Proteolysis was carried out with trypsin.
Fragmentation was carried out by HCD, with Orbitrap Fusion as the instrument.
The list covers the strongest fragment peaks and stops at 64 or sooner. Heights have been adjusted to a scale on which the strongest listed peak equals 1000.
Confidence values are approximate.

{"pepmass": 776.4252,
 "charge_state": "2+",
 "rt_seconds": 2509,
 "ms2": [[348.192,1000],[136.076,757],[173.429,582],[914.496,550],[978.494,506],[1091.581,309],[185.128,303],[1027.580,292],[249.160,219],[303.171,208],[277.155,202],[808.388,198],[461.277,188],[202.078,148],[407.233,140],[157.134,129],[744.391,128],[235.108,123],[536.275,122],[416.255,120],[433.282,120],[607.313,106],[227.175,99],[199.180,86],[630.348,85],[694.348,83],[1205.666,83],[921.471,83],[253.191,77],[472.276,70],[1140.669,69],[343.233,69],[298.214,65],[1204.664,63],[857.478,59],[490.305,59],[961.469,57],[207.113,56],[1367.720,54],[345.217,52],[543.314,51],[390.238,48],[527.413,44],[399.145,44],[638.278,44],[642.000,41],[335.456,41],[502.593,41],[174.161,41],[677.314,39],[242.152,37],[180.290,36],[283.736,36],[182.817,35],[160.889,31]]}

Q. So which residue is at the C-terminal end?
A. Lysine [K].

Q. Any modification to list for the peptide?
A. Yes, namely oxidation on M12.

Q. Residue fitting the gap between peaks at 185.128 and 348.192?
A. Here the gap is 163.064, a match for tyrosine (Y) with its residue mass of 163.063.

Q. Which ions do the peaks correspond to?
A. imm Y (136.076) | a2 (157.134) | b2 (185.128) | int. LL-CO (199.180) | int. AY-CO (207.113) | int. LL (227.175) | int. AY (235.108) | int. YL-CO (249.160) | int. YL (277.155) | y3-CH4SO (343.233) | b3 (348.192) | int. YLL (390.238) | y3 (407.233) | a4 (433.282) | b4 (461.277) | y4-CH4SO (472.276) | y4 (536.275) | y5-CH4SO (543.314) | y5 (607.313) | y6-CH4SO (630.348) | y6-NH3 (677.314) | y6 (694.348) | y7-CH4SO (744.391) | y7 (808.388) | y8-CH4SO (857.478) | y9-CH4SO (914.496) | y8 (921.471) | y9-NH3 (961.469) | y9 (978.494) | y10-CH4SO (1027.580) | y10 (1091.581) | y11-CH4SO (1140.669) | y11 (1204.664) | y11 13C (1205.666) | y12 (1367.720)

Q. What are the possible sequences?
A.
1. IAYLLGLNSAEM[Oxidation]LK (secure)

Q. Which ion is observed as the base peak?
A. m/z 348.192 = b3; the first 3 residues (IAY), charge 1+.

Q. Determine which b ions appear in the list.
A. b2, b3 and b4.